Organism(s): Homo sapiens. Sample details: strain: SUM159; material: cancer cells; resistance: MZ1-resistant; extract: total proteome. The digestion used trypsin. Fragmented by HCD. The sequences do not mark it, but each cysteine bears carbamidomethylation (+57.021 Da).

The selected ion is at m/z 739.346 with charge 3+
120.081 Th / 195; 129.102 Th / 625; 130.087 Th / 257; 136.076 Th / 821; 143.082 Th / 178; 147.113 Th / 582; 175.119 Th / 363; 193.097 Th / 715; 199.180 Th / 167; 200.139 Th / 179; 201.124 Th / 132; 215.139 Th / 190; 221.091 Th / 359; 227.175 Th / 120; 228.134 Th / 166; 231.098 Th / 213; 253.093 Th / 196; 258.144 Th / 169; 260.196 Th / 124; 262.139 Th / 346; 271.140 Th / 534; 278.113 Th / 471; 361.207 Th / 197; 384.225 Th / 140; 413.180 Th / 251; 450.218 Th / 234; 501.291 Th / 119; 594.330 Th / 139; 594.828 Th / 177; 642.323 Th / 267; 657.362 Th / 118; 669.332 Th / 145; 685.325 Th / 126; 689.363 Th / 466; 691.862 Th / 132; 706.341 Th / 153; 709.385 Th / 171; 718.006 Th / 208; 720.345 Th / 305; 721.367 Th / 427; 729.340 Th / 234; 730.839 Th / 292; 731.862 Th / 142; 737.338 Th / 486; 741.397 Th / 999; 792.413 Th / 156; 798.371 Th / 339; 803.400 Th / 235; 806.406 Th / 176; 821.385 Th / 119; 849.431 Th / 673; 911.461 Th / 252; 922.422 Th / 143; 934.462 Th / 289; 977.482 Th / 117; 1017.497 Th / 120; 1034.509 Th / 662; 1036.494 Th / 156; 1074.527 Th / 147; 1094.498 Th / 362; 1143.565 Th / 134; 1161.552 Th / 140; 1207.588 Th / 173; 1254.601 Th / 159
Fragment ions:
147.113  y1 +K
821.385  y7
922.422  y8 +T
227.175  b2 +LL
798.371  b13²⁺
129.102  y1-H2O
130.087  y1-NH3
258.144  y2-H2O
199.180  a2
718.006  parent-CH4SO³⁺
Best candidate: LLM(ox)HLEEM(ox)QHTISTDEEK (90%)
PTMs: oxidation on M3 and oxidation on M8; Calculated monoisotopic mass: 2215.0137 Da; Matched intensity: 16%; Bonds covered: 5 of 17; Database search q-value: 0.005; Neutral mass: 2215.016 Da; Order not shown by the fragments: M3-H10, I12-S13, T14-E17